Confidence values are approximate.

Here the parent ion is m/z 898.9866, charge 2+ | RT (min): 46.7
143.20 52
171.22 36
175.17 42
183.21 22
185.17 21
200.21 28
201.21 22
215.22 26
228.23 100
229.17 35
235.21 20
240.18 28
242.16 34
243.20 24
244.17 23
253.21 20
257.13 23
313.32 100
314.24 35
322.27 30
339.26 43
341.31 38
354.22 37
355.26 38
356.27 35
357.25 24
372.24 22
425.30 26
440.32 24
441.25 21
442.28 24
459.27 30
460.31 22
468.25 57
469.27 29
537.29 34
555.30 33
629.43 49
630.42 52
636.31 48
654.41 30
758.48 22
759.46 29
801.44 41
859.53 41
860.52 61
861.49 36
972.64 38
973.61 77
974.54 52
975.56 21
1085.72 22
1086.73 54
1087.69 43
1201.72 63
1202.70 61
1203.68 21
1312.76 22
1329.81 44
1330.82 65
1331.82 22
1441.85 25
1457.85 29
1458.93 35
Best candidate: LGGIQQDILTEGLHFR
Match confidence: near certain, 99%
Other contenders: none
Explained intensity: 29%
Protein match: Prohibitin-2 (551944, A0A7M7RB08)
Protein positions: 49-64
Order not shown by the fragments: L1-G2, Q5-D7, G12-L13
Interpreted peaks: {"143.20": "a2", "171.22": "b2", "175.17": "y1", "200.21": "a3", "228.23": "b3", "313.32": "a4", "322.27": "y2", "341.31": "b4", "442.28": "y3-NH3", "459.27": "y3", "629.43": "y5", "758.48": "y6", "859.53": "y7", "972.64": "y8", "1085.72": "y9", "1457.85": "b14-H2O"}

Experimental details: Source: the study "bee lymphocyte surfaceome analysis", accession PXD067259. Taxonomy: Apis mellifera. Sample conditions: material: hemocytes; extract: cell-surface tryptic shaving peptides. The digest was prepared with trypsin. Spectra were acquired by HCD fragmentation; the instrument was Orbitrap Exploris 240. Fragments were measured at unit resolution, so match them within 0.5 m/z.